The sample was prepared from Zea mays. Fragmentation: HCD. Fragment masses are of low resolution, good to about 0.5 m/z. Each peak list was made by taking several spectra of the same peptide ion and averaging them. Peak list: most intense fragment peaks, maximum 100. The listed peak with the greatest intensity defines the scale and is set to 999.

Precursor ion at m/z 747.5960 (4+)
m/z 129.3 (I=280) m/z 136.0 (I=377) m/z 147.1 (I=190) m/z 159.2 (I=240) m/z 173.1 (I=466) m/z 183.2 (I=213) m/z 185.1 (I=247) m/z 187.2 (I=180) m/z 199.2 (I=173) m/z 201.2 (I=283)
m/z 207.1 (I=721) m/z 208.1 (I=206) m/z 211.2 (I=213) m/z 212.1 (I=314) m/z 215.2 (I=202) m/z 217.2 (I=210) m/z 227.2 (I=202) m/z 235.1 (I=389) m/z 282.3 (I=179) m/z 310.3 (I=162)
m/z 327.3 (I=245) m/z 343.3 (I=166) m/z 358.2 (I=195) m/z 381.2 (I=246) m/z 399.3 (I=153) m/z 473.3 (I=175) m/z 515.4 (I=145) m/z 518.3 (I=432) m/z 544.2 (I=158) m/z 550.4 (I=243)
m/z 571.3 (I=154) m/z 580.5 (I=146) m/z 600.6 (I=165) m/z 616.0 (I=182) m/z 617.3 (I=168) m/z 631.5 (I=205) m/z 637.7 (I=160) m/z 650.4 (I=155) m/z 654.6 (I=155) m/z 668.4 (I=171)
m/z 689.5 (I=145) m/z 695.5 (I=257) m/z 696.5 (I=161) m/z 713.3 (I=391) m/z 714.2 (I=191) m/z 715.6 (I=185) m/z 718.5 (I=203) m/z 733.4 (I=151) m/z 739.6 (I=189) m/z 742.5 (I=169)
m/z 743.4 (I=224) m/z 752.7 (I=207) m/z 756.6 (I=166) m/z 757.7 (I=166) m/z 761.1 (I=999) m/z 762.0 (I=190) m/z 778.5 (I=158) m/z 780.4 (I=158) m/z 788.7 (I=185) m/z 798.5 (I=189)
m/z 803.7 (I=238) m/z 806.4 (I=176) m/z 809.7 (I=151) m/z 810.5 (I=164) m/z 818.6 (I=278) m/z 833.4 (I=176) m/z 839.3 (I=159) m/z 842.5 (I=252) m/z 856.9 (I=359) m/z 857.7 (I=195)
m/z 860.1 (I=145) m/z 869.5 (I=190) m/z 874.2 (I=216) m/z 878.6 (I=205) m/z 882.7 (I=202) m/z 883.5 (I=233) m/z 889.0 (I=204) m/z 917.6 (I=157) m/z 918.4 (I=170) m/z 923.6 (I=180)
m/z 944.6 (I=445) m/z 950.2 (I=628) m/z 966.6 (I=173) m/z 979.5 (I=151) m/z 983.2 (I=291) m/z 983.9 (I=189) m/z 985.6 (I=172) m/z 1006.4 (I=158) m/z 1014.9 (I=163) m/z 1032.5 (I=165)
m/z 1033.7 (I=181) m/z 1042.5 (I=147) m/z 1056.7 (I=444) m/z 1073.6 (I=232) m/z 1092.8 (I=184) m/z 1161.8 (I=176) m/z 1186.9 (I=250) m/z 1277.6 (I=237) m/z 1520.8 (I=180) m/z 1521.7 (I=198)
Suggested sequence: SFVSEYPIVSIEDPFDQ[Deamidated]DDWVHYAK
Assignment confidence: almost certain, 99%
Alternatives: -
Molecular formula: C139H191N29O45
Share of listed intensity explained: 28%
Residues whose order the peaks leave open: S1-F2, V3-S4, V9-I11, E12-D13, P14-F15, D16-D18, D19-V21, Y23-A24
Marked peaks: immonium Y at 136.0, y1 at 147.1, immonium W at 159.2, a2 at 207.1, b2-18 at 217.2, b2 at 235.1, y3 at 381.2, y4 at 518.3, b5 at 550.4, b6 at 713.3, b6 M+1 at 714.2, prec-18^4 at 743.4, y12^2 at 761.1, b7 at 810.5, y21^3 at 856.9, y14^2 at 883.5, y7 at 918.4, b8 at 923.6, y10 at 1277.6, y12 at 1521.7